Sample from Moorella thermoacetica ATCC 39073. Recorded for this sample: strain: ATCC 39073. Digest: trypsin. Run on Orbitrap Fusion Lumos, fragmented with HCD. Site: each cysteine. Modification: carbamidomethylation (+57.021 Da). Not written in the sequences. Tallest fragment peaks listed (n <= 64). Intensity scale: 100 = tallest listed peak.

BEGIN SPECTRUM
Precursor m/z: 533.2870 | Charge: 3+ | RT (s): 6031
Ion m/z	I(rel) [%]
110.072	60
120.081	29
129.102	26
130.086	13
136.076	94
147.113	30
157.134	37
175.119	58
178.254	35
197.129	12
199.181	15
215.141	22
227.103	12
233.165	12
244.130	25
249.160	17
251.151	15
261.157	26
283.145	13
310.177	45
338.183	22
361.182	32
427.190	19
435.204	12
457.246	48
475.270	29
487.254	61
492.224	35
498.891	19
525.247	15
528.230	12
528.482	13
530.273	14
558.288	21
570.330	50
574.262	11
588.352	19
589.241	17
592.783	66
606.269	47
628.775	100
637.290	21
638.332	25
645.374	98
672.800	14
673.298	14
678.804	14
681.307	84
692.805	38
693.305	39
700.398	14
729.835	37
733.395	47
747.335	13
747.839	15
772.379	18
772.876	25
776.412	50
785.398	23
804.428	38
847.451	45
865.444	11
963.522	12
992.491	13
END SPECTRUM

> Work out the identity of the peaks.
110.072: imm. H; 120.081: imm. F; 129.102: y1-18; 130.086: y1-17; 136.076: imm. Y; 147.113: y1; 215.141: a2; 310.177: y2; 457.246: y3; 475.270: b4-18; 570.330: y4; 588.352: b5-18; 645.374: b6-18; 733.395: y5; 776.412: b7-18; 804.428: y6; 847.451: b8-18; 992.491: y8

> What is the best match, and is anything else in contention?
ELLHLGMAYLFYK (0.99)

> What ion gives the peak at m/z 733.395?
m/z 733.395: y5, the last 5 residues (YLFYK), charge 1+.

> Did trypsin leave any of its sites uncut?
Zero.